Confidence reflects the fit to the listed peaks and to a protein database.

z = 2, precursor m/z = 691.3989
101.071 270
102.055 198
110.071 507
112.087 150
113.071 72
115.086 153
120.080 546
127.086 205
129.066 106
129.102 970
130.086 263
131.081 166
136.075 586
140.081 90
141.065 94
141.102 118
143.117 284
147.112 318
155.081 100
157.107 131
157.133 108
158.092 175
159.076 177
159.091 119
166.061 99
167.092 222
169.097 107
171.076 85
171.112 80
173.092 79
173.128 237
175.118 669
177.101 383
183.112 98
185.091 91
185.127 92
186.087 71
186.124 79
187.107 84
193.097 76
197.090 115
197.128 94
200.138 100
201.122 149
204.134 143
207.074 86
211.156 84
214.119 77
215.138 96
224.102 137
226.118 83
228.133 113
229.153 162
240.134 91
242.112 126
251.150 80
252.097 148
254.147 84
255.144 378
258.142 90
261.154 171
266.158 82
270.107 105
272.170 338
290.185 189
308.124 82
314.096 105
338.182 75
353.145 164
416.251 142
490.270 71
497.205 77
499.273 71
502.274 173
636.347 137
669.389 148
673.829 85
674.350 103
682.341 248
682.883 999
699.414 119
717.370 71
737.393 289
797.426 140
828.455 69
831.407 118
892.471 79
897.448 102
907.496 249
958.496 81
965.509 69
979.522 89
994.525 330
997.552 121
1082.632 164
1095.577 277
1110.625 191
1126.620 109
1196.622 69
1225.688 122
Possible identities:
1. RVNALENVTIPR [very high, 99%]
Molecular formula: C59H104N20O18 | Monoisotopic mass: 1380.7837 Da | Precursor mass error: -0.4 ppm | Intensity explained: 24% | Backbone bonds with an ion: 8 of 11 | Protein match: Vacuolar ATP synthase subunit D (PHATRDRAFT_51058, B7G360) | Residues: 164-175 | Organism: Phaeodactylum tricornutum | Neutral mass: 1380.783 Da
Fragment annotation: precursor-NH3++ = 682.883; y1 = 175.118; y2-NH3 = 255.144; y2 = 272.170; E immonium = 102.055; b10 = 1110.625; y1-NH3 = 158.092; a10 = 1082.632; R-NH3 immonium = 112.087; b7 = 797.426; y1-H2O = 157.107; y11 = 1225.688; y6 = 699.414; y10 = 1126.620; b9-H2O = 979.522; b9++ = 499.273; b9-H2O++ = 490.270; y7 = 828.455

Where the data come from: Taxonomy: Phaeodactylum tricornutum. Sample conditions: material: cells. Protease: trypsin. MS instrument: Q Exactive Plus.